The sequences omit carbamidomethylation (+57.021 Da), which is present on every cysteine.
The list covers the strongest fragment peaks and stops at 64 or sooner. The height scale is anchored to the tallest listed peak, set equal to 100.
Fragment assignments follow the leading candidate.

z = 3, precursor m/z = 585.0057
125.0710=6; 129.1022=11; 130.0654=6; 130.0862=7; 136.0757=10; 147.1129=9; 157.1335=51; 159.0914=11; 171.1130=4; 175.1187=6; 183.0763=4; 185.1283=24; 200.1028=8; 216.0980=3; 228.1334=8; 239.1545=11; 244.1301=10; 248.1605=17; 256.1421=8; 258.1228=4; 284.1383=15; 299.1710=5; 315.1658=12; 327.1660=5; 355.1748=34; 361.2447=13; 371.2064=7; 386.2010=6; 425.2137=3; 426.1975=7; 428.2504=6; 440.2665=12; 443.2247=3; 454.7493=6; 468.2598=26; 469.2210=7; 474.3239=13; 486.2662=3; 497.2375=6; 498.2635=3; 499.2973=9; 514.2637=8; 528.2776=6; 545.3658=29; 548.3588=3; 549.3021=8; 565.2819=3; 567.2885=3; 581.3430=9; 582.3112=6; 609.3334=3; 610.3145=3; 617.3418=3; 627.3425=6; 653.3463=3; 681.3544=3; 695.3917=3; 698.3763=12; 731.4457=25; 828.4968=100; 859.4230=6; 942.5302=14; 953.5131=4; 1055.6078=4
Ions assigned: [(147.1129, "y1"), (248.1605, "y2"), (361.2447, "y3"), (474.3239, "y4"), (545.3658, "y5"), (731.4457, "y6"), (828.4968, "y7"), (185.1283, "b2"), (528.2776, "b6"), (627.3425, "b7"), (698.3763, "b8"), (129.1022, "y1-H2O"), (130.0862, "y1-NH3"), (609.3334, "b7-H2O"), (610.3145, "b7-NH3"), (681.3544, "b8-NH3"), (157.1335, "a2"), (171.1130, "int. VA"), (200.1028, "int. AQ"), (216.0980, "int. QS"), (228.1334, "int. IN"), (244.1301, "int. SGV"), (256.1421, "int. PW-CO"), (258.1228, "int. WA"), (284.1383, "int. PW"), (299.1710, "int. AIN"), (315.1658, "int. SGVA"), (355.1748, "int. PWA"), (371.2064, "int. WAI"), (468.2598, "int. PWAI"), (469.2210, "int. NPWA"), (581.3430, "int. PWAII"), (159.0914, "W immonium")]
Leading candidate: AIAQSGVAINPWAIITK
Confidence: very high, 99%
Mods: none | Chemical formula: C81H133N21O22 | Backbone bonds with an ion: 11 of 16 | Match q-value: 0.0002 | Protein's organism: Apis mellifera | Precursor neutral mass: 1751.995 Da | Stretches of unproven order: A1-I2, A3-G6, I9-N10

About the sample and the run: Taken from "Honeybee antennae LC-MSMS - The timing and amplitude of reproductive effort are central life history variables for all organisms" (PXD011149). Sampled organism(s): Apis mellifera. The proteins were cleaved with trypsin. The instrument used was Q Exactive.